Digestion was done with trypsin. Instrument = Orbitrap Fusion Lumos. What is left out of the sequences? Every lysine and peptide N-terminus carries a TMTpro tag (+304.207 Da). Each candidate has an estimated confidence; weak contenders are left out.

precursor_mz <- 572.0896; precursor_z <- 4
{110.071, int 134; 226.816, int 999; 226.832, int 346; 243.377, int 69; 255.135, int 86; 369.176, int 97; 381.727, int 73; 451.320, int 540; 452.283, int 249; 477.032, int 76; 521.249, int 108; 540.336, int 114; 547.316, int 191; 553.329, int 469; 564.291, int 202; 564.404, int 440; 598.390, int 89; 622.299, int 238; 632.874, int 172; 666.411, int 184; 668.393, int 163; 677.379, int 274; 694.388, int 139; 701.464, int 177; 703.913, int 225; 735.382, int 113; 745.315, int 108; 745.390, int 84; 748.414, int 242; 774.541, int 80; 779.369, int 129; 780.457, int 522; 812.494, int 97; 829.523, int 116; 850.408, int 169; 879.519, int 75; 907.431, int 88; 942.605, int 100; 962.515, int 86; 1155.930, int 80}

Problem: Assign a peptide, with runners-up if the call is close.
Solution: FTINVAANAHLQHIK (near certain, 99%)

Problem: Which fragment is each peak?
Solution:
451.320,y1
780.457,b4
553.329,b2
564.404,y2
452.283,b1
703.913,y10 2+
666.411,b3
701.464,y3
632.874,y8 2+
668.393,y9 2+
110.071,immonium H
829.523,y4
540.336,y6 2+
942.605,y5
812.494,y4-NH3
879.519,b5

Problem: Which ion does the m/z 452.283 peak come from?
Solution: The annotation at m/z 452.283 is b1, which stands for the first residue (F), charge 1+.

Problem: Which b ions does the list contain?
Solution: b1, b2, b3, b4 and b5.